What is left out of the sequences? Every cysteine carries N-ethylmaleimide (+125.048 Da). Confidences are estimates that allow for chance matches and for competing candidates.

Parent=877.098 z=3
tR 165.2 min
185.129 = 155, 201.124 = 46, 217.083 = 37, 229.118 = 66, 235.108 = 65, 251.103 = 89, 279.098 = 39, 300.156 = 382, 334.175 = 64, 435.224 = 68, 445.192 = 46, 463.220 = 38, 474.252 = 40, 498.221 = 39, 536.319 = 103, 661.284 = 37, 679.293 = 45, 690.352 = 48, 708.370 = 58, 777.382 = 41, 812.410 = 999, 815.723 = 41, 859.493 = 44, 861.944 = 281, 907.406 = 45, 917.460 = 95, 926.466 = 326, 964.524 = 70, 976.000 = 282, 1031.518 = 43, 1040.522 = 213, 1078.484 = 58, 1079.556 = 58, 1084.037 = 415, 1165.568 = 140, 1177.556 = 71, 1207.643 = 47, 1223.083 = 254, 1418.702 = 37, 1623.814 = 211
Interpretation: ALDYSEVEVPFGDKDQKGDFTLR (0.99)
Chemical formula: C117H177N29O40 | Theoretical neutral mass: 2628.2708 Da | Intensity explained: 93% | Bond coverage: 14 of 22 | Order not fixed by the main ion series: A1-L2, P10-F11, G12-D13, Q16-K17, G18-D19, F20-R23
Assigned peaks: {"812.410": "y14++", "1084.037": "y19++", "300.156": "b3+", "926.466": "y16++", "976.000": "y17++", "861.944": "y15++", "1223.083": "y21++", "1040.522": "y18++", "1623.814": "y14+", "185.129": "b2+", "1165.568": "y20++", "536.319": "y4+", "917.460": "y16-H2O++", "251.103": "internal YS", "964.524": "y8+", "435.224": "a4+", "229.118": "internal LD", "1079.556": "y9+", "708.370": "y6+", "690.352": "y12++", "1207.643": "y10+", "445.192": "internal SEVE", "201.124": "internal LD-CO", "907.406": "b8+", "679.293": "b6+", "1031.518": "y18-H2O++", "815.723": "y21+++", "777.382": "y20+++", "474.252": "y8-NH3++", "279.098": "internal DY", "463.220": "b4+", "217.083": "internal SE", "661.284": "b6-H2O+"}

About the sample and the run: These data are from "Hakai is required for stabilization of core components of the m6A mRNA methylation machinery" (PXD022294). The material is from Drosophila melanogaster. Digest: trypsin. MS/MS on Q Exactive Plus, fragmentation by HCD.